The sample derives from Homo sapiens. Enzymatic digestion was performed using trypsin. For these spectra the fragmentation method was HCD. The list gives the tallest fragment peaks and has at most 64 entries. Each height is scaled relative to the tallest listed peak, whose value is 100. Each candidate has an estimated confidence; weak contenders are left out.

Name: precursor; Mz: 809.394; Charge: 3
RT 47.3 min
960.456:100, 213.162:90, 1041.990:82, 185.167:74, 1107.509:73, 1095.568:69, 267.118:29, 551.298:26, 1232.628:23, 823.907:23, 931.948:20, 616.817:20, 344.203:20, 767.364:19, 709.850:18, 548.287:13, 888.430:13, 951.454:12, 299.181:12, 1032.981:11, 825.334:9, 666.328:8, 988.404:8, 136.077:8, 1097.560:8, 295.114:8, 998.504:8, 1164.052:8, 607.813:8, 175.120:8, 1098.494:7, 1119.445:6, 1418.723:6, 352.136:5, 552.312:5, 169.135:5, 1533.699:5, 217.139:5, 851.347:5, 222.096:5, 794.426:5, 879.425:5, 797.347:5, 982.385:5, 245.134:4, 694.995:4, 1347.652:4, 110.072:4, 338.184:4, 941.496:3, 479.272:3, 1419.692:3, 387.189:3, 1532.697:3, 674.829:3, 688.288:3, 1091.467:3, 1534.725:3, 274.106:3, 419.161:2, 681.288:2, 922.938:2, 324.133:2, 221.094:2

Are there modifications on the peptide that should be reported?
Modifications to report: none.

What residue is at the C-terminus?
That is arginine (R).

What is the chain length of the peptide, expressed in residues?
Residue count: 21.

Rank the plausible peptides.
VLMYGSELDADHPGFKDNVYR
Certainty: almost certain, 99%

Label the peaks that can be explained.
175.120 y1
338.184 y2
551.298 y4
666.328 y5
794.426 y6
941.496 y7
1095.568 y9
548.287 y9²⁺
1232.628 y10
616.817 y10²⁺
1347.652 y11
709.850 y12²⁺
767.364 y13²⁺
823.907 y14²⁺
888.430 y15²⁺
931.948 y16²⁺
960.456 y17²⁺
1041.990 y18²⁺
694.995 y18³⁺
1107.509 y19²⁺
1164.052 y20²⁺
213.162 b2
344.203 b3
607.813 y10-H2O²⁺
879.425 y15-H2O²⁺
922.938 y16-H2O²⁺
951.454 y17-H2O²⁺
1032.981 y18-H2O²⁺
1098.494 y19-H2O²⁺
185.167 a2
217.139 LM-CO internal
221.094 YG internal
245.134 LM internal
267.118 MY-CO internal
274.106 GSE internal
295.114 MY internal
324.133 ADH internal
352.136 MYG internal
387.189 GSEL internal
110.072 immonium H
136.077 immonium Y